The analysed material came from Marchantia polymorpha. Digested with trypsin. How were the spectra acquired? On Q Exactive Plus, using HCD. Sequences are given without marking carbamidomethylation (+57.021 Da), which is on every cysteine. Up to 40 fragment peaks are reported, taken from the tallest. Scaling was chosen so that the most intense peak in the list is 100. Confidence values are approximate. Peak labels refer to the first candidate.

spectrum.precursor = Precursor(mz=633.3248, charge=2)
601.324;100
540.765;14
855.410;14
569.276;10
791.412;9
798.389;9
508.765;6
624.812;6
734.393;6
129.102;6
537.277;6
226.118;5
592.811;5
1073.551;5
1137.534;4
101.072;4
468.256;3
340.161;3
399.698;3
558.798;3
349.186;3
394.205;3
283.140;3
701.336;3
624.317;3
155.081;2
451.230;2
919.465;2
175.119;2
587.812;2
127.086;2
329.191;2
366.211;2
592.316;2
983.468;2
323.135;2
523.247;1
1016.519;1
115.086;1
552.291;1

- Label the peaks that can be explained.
  175.119 y1; 329.191 y3; 701.336 y6; 798.389 y7; 399.698 y7++; 855.410 y8; 983.468 y9; 540.765 y10++; 1137.534 y11; 569.276 y11++; 468.256 b5; 734.393 y7-CH4SO; 791.412 y8-CH4SO; 919.465 y9-CH4SO; 1016.519 y10-CH4SO; 508.765 y10-CH4SO++; 1073.551 y11-CH4SO; 537.277 y11-CH4SO++; 394.205 b4-NH3; 451.230 b5-NH3; 601.324 precursor-CH4SO++; 624.317 precursor-H2O++; 624.812 precursor-NH3++; 283.140 int. GPQ; 340.161 int. GPQG; 101.072 Q immonium

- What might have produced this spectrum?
  KGPQGPPQM(+15.99)GPR
Probability: 99%
Runners-up: none in contention

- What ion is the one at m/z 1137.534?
  For m/z 1137.534, the assignment is y11: the last 11 residues (GPQGPPQMGPR), charge 1+.

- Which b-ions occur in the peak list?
  b5.

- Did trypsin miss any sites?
  1 in total, after K1.

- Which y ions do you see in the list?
  y1, y3, y6, y7, y8, y9, y10 and y11.